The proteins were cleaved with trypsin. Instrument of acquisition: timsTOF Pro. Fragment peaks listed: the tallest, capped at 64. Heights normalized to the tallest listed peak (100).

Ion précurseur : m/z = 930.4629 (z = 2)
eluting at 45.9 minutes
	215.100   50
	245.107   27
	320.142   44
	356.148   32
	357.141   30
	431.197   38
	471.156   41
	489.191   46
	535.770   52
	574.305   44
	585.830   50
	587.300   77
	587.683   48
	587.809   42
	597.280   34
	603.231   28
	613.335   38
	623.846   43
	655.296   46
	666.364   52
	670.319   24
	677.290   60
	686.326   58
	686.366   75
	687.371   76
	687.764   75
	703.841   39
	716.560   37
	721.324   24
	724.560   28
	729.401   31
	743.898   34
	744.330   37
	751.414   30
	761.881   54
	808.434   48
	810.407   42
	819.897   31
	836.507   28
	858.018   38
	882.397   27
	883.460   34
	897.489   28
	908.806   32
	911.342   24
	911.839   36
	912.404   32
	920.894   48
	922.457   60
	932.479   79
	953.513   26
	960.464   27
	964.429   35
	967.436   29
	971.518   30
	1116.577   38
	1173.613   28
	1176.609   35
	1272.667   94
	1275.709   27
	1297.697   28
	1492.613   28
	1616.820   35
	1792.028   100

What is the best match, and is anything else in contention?
MADVLRPLGYGVVDEPE [high]

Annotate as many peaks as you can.
y4 at 489.191, y7 at 744.330, y9 at 964.429, b6 at 686.366, b9 at 953.513, b10 at 1116.577, b11 at 1173.613, b11 2+ at 587.300, b12 at 1272.667, b14 2+ at 743.898, y3-H2O at 356.148